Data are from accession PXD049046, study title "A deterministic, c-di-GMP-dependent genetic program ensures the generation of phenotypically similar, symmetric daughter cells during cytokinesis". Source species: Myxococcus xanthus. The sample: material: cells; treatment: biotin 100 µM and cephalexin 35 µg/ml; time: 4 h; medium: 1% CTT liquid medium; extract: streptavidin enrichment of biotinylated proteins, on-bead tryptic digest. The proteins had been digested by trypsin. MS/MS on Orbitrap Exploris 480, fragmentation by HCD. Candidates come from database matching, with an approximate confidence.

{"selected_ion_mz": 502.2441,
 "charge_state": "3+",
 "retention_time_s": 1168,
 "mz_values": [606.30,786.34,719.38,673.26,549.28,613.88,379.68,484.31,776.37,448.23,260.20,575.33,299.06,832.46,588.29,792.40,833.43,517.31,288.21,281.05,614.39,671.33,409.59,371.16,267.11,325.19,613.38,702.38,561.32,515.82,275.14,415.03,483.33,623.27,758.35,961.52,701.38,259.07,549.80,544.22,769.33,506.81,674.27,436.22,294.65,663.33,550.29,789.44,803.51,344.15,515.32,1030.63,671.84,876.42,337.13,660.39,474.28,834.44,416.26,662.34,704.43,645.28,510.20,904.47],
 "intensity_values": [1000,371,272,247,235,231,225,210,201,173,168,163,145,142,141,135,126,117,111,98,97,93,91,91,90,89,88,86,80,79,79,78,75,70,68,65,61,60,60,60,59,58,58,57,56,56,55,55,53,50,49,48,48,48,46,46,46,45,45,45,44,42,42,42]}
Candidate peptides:
#1 YNEHELIGTC(cam)LR: almost certain
Modified residues: carbamidomethylation on C10 | Monoisotopic mass: 1503.7140 Da | Error: -2.4 ppm | Bond coverage: 9 of 11 | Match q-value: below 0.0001 | From protein: Proline--tRNA ligase (proS, Q1CXV1) | Taxon: Myxococcus xanthus | Observed mass: 1503.710 Da | Order not shown by the fragments: N2-E3, L11-R12
Peak labels:
- 288.21: y2
- 448.23: y3
- 549.28: y4
- 275.14: y4++
- 606.30: y5
- 719.38: y6
- 832.46: y7
- 961.52: y8
- 549.80: y9++
- 671.33: y11++
- 544.22: b4
- 673.26: b5
- 337.13: b5++
- 786.34: b6
- 588.29: y5-H2O
- 294.65: y5-H2O++
- 701.38: y6-H2O
- 769.33: b6-NH3
- 758.35: a6
- 267.11: internal-EH